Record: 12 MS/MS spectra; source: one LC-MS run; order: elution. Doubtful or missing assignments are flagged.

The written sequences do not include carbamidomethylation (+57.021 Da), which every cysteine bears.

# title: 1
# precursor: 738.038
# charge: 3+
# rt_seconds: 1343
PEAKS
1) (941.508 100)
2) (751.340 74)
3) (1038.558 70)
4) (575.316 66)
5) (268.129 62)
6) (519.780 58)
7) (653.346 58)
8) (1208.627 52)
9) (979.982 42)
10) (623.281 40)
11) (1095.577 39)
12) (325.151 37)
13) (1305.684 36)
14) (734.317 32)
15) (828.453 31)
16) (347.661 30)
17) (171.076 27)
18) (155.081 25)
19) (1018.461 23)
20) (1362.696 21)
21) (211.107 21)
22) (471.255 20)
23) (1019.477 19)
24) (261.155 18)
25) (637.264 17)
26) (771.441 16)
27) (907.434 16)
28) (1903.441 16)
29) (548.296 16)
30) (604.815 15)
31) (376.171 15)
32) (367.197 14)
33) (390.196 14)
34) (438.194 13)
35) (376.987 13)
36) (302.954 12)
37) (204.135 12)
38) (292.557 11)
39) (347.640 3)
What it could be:
#1 VGPP[+15.9949]GPSGNAGPP[+15.9949]GPP[+15.9949]GPVGKEGGK	65%
Matched peaks:
941.508	y(10)
1038.558	y(11)
575.316	y(6)
268.129	int. GPP[+15.9949]
519.780	y(11)^2+
653.346	y(14)^2+
1208.627	y(13)
979.982	y(22)^2+
1095.577	y(12)
325.151	int. GPP[+15.9949]G
1305.684	y(14)
828.453	y(9)
171.076	int. P[+15.9949]G
155.081	int. GP
1362.696	y(15)
211.107	int. PP[+15.9949]
471.255	y(10)^2+
261.155	y(3)
771.441	y(8)
907.434	b(11)
548.296	y(12)^2+
604.815	y(13)^2+
367.197	b(4)
390.196	y(4)
204.135	y(2)

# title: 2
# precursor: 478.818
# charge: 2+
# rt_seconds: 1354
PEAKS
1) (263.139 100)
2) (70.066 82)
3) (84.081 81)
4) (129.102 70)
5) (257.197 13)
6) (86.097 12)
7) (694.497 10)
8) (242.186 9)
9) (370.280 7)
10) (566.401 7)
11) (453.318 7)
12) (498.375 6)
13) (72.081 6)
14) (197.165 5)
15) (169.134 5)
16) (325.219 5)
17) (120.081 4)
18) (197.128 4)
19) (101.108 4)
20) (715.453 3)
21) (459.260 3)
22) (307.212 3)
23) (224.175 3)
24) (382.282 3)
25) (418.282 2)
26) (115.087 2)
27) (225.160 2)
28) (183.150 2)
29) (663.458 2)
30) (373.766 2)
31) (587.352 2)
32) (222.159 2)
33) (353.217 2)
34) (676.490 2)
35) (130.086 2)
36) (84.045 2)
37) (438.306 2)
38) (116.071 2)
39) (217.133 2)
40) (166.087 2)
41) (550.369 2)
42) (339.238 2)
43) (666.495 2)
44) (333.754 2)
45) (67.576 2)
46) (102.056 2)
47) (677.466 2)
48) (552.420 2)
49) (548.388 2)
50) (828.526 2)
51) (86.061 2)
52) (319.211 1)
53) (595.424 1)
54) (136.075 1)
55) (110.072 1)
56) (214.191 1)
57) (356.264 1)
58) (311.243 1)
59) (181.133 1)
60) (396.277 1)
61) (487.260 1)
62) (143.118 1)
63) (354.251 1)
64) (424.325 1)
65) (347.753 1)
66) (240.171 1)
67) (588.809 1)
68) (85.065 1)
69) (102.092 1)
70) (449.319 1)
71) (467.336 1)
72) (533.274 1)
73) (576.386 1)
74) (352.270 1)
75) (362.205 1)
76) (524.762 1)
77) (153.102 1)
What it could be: not identified

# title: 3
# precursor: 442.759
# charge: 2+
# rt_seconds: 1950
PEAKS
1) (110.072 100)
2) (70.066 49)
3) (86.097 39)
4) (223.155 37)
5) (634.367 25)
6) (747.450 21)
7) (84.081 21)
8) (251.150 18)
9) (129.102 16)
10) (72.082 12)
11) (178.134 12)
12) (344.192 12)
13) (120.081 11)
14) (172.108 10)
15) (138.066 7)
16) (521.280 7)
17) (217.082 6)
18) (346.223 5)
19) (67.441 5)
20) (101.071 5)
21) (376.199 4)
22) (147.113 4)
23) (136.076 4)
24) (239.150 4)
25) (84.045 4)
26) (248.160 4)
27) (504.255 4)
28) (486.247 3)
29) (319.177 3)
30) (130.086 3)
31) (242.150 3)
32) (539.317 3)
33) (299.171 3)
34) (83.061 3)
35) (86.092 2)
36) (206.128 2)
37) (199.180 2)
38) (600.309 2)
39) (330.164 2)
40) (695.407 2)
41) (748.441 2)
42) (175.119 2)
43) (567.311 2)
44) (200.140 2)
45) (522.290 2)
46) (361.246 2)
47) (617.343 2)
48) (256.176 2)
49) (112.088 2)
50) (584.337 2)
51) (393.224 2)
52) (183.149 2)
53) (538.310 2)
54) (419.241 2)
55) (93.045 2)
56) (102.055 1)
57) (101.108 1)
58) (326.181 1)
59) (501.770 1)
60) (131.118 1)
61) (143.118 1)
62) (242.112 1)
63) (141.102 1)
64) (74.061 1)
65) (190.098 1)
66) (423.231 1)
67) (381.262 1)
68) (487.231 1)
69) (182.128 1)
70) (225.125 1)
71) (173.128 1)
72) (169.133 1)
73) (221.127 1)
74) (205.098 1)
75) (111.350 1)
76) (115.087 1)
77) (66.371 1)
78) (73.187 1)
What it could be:
#1 HLLQGFR[+14.0157]	90%
PTMs: methylation on R7; Intensity explained: 56%; Bond coverage: 4 of 6; Source protein: Alpha-2-HS-glycoprotein (Ahsg, P24090); Residues: 51-57
Matched peaks:
110.072	Imm-H
86.097	Imm-L/I
223.155	a(2)
634.367	y(5)
747.450	y(6)
251.150	b(2)
120.081	Imm-F
172.108	y(1)-NH3
521.280	y(4)
346.223	b(3)-H2O
101.071	Imm-Q
376.199	y(3)-NH3
84.045	Imm-Q-NH3
504.255	y(4)-NH3
319.177	y(2)-NH3
242.150	int. LQ
299.171	int. LQG
617.343	y(5)-NH3
393.224	y(3)
205.098	int. GF

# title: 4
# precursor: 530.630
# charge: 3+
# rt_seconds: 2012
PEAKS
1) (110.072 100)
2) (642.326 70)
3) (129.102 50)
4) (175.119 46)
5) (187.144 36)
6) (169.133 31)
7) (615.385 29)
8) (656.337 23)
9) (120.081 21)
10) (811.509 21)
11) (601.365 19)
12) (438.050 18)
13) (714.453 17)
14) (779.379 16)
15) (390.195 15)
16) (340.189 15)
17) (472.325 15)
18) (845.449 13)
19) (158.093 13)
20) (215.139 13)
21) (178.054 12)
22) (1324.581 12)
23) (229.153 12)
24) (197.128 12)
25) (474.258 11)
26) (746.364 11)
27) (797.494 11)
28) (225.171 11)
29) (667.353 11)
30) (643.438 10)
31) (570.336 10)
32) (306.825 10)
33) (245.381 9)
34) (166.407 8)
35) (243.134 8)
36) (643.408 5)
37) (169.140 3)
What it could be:
#1 RLEAGDHPVE[+14.0157]LLAR	40%
Matched peaks:
110.072	Imm-H
642.326	b(6)
175.119	y(1)
169.133	int. PV-CO
615.385	y(5)
811.509	y(7)
714.453	y(6)
779.379	b(7)
390.195	b(7)^2+
340.189	int. PVE[+14.0157]
472.325	y(4)
158.093	y(1)-NH3
215.139	int. LE-CO
197.128	int. PV
243.134	int. LE

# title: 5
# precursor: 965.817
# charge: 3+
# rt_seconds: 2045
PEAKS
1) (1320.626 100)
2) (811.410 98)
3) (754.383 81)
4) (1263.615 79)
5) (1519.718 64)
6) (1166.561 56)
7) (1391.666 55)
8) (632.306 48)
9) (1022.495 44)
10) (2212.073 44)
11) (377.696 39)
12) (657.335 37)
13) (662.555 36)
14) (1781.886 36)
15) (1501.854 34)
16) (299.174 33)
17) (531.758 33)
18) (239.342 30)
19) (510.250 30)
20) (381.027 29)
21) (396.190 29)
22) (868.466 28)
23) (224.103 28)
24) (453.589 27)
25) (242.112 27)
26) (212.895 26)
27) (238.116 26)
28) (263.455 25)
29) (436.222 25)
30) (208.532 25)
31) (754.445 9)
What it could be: unassigned

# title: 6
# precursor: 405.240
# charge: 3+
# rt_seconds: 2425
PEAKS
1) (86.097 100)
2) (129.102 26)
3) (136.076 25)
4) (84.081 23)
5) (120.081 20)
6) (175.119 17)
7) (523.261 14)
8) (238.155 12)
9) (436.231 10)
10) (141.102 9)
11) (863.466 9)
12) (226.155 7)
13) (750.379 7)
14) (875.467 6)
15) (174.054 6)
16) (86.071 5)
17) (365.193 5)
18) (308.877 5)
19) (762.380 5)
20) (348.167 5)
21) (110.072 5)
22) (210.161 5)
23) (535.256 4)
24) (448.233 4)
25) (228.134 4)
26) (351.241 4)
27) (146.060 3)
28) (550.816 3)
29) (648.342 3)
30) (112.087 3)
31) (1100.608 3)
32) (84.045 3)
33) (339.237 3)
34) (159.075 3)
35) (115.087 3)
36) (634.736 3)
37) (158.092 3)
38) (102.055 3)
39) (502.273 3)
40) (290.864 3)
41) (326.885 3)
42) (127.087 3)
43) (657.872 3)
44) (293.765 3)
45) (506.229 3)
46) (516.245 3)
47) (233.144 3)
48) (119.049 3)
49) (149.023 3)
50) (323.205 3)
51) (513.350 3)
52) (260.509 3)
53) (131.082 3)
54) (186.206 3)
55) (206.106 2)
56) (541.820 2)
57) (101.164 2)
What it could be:
#1 IPKLNLSAW[+15.9949]R	75%
Matched peaks:
86.097	Imm-L/I
84.081	Imm-K-NH3
175.119	y(1)
875.467	y(7)
762.380	y(6)
535.256	y(4)
448.233	y(3)
550.816	y(9)^2+
648.342	y(5)
112.087	Imm-R-NH3
1100.608	y(9)
339.237	b(3)
158.092	y(1)-NH3
541.820	y(9)-H2O^2+

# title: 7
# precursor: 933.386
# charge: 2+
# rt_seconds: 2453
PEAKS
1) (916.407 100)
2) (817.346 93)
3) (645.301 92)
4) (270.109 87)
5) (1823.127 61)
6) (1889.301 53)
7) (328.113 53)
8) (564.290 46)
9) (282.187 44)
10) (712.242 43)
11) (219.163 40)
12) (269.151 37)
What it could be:
#1 EIGPDDCYVGDGYSYR	60%
Matched peaks:
916.407	y(8)
817.346	y(7)
645.301	y(5)
270.109	int. GPD
328.113	int. PDD

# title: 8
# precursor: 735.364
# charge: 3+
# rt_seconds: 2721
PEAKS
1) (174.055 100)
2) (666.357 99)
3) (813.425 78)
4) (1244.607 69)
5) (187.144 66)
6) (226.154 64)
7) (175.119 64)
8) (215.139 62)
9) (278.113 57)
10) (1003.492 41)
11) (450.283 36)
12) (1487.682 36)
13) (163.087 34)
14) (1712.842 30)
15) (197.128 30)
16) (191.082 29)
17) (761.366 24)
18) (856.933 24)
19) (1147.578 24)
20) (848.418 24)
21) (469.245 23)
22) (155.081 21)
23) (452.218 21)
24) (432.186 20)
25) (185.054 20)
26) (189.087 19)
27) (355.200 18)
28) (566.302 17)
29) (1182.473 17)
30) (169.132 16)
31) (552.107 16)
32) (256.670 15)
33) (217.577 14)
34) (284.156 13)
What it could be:
#1 TPPQRGGGSSKPFSSSSNGGRR	30%
Matched peaks:
175.119	y(1)
1003.492	y(20)^2+

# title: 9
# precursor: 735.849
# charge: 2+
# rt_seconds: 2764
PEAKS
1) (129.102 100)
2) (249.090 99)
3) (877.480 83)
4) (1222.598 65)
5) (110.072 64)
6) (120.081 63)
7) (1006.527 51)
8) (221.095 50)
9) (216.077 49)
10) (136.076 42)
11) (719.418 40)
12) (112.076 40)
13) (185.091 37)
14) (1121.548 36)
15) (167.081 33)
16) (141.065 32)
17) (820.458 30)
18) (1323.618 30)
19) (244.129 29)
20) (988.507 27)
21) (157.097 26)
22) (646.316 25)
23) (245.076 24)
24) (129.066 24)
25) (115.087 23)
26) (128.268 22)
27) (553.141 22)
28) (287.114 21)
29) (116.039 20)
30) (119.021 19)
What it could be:
#1 M[+15.9949]TTDEGTGGRGFLL	90%
PTMs: oxidation on M1; Intensity explained: 49%; Bond coverage: 6 of 13; Source protein: Procollagen C-endopeptidase enhancer 1 (Pcolce, O08628); Residues: 130-143; Peptide ends: one end was not made by the enzyme
Matched peaks:
249.090	b(2)
877.480	y(9)
1222.598	y(12)
120.081	Imm-F
1006.527	y(10)
221.095	a(2)
719.418	y(7)
185.091	b(2)-CH4SO
1121.548	y(11)
820.458	y(8)
988.507	y(10)-H2O
245.076	int. DE

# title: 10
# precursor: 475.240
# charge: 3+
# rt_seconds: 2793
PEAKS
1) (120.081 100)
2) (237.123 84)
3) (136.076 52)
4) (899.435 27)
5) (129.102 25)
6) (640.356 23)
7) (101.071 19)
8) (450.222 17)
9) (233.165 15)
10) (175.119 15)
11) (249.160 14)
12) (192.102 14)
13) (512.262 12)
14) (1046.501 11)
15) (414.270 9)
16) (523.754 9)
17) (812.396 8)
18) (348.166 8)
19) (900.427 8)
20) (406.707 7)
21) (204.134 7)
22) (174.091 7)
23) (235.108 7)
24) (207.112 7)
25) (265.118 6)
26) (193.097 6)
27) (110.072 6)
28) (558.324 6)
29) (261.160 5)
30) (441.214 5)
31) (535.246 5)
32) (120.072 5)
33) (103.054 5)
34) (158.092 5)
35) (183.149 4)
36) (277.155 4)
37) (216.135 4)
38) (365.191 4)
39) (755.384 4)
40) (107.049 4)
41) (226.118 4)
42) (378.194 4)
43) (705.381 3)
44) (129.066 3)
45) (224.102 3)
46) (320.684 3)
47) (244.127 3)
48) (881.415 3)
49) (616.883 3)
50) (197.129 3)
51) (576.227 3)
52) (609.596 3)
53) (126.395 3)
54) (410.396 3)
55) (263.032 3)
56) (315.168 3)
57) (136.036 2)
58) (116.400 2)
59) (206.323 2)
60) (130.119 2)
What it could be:
#1 TYIFSGDKFW[+3.9949]R	90%
PTMs: oxidation to kynurenine on W10; Intensity explained: 73%; Bond coverage: 9 of 10; Source protein: 72 kDa type IV collagenase (Mmp2, P33436); Residues: 582-592
Matched peaks:
120.081	Imm-F
237.123	a(2)
136.076	Imm-Y
899.435	y(7)
640.356	y(4)
450.222	y(7)^2+
233.165	int. IF-CO
175.119	y(1)
249.160	int. YI-CO
512.262	y(3)
1046.501	y(8)
523.754	y(8)^2+
812.396	y(6)
348.166	y(2)-NH3
406.707	y(6)^2+
235.108	int. FS
207.112	int. FS-CO
265.118	b(2)
261.160	int. IF
441.214	y(7)-H2O^2+
158.092	y(1)-NH3
277.155	int. YI
216.135	int. DK-CO
365.191	y(2)
755.384	y(5)
378.194	y(5)^2+
320.684	y(4)^2+
244.127	int. DK
881.415	y(7)-H2O

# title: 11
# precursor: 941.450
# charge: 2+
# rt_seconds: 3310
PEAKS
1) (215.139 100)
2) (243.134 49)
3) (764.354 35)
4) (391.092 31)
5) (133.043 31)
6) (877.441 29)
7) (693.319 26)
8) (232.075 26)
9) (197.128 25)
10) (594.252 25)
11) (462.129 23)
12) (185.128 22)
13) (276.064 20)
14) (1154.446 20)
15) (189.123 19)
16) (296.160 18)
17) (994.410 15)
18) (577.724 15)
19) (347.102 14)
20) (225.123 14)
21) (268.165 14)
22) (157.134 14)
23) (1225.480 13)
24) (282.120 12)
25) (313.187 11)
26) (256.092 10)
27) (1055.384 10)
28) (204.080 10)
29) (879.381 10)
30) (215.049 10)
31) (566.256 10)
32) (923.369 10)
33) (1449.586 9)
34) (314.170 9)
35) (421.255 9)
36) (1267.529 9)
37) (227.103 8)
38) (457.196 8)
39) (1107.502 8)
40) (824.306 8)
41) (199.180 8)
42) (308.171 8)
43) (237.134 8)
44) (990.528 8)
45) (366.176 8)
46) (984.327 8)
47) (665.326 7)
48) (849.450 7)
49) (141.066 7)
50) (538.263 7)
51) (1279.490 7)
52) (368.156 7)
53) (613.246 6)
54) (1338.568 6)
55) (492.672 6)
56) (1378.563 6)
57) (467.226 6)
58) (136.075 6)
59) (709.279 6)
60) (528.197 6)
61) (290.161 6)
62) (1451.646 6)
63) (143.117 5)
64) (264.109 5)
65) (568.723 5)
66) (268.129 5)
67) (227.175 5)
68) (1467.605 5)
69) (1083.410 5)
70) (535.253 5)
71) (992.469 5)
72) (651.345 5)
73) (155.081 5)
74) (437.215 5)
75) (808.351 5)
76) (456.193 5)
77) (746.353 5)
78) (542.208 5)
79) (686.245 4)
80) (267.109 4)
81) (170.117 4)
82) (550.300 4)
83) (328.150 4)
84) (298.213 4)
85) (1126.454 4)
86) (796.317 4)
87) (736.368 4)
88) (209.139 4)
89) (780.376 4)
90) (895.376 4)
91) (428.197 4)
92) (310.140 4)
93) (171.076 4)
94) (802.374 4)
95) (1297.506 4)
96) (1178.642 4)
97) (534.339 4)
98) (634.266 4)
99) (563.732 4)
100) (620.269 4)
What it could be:
#1 ELACDDPETEHVALIAV	85%
PTMs: only the fixed ones; Intensity explained: 43%; Bond coverage: 6 of 16; Source protein: Alpha-2-HS-glycoprotein (Ahsg, P24090); Residues: 29-45; Peptide ends: one end was not made by the enzyme
Matched peaks:
215.139	a(2)
243.134	b(2)
391.092	int. CDD
133.043	Imm-C(cam)
693.319	int. PETEHV
594.252	int. PETEH
462.129	int. ACDD
189.123	y(2)
296.160	b(3)-H2O
347.102	int. ACD
225.123	b(2)-H2O
1449.586	b(13)-H2O
314.170	b(3)
421.255	int. HVAL
457.196	int. PETE
308.171	int. HVA
366.176	int. EHV
1279.490	b(11)-H2O
368.156	int. TEH
1378.563	b(12)-H2O
467.226	int. TEHV
1467.605	b(13)
437.215	int. EHVA
456.193	b(4)-H2O
686.245	b(6)-H2O
328.150	int. PET
298.213	int. ALI
310.140	int. PET-H2O
1297.506	b(11)
1178.642	y(11)

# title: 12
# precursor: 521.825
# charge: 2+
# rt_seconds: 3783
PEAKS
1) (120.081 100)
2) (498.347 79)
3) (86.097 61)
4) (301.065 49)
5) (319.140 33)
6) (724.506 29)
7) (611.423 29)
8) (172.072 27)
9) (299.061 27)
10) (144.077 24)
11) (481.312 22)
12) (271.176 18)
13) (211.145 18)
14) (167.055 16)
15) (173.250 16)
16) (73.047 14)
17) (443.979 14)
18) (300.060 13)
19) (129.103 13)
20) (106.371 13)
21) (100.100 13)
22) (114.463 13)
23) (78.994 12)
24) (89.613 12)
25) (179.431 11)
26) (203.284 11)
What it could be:
#1 NGFLLPLVR[+14.0157]	85%
PTMs: methylation on R9; Intensity explained: 53%; Bond coverage: 3 of 8; Source protein: Eosinophil peroxidase (Epx, D3ZSY4); Residues: 193-201
Matched peaks:
120.081	Imm-F
86.097	Imm-L/I
319.140	b(3)
724.506	y(6)
611.423	y(5)
172.072	b(2)
144.077	a(2)
481.312	y(4)-NH3
271.176	y(2)-NH3
211.145	int. LP

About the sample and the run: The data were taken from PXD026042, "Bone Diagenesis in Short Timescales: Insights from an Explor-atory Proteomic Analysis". The biological source of the sample is Rattus rattus. Exploratory bottom-up proteomics of rat limb bones to see how post-mortem conditions affect bone protein decay over short forensic timescales. Whole carcasses and excised fleshed limbs were exposed on a plastic surface, and defleshed bones were buried in soil. Samples were retrieved at intervals over 28 weeks, with 0-week controls. Recorded for this sample: material: limb bone; extract: acid-insoluble guanidine hydrochloride extract. Digestion enzyme: trypsin. Instrument for these spectra: Q Exactive HF.